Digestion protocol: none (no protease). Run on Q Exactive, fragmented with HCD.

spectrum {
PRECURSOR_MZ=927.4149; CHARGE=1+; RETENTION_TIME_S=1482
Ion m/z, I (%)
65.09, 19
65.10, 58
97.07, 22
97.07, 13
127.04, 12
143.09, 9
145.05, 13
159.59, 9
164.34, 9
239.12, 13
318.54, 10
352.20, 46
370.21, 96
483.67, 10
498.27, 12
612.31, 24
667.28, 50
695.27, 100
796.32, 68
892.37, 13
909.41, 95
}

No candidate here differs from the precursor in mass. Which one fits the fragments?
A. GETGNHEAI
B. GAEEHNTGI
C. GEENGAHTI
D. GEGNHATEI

C

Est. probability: 99%
Fragment matches: y3 370.21 | y5 498.27 | y6 612.31 | b7 695.27 | b8 796.32 | y3-H2O 352.20 | a7 667.28 | parent-H2O 909.41 | int HT 239.12